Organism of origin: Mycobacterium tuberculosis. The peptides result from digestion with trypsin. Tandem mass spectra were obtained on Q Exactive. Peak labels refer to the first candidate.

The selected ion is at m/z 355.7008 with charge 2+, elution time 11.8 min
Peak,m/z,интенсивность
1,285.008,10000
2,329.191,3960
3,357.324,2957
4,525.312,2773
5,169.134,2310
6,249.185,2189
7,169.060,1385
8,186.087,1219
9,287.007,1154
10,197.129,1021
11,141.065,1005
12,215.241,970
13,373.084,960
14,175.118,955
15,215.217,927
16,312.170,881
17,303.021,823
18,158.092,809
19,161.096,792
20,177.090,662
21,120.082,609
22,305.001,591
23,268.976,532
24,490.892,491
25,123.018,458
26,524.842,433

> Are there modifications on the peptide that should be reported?
No, there is none to report.

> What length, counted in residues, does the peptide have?
Residue count: 7.

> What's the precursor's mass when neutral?
M = (m/z − 1.00728) × 2 = 709.387 Da.

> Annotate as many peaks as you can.
175.12  y(1)
329.19  y(3)
525.31  y(5)
186.09  b(2)
312.17  y(3)-NH3
169.06  b(2)-NH3
158.09  a(2)

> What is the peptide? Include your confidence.
ANPVPGR
Assignment confidence: high

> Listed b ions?
b2.

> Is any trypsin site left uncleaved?
It has none.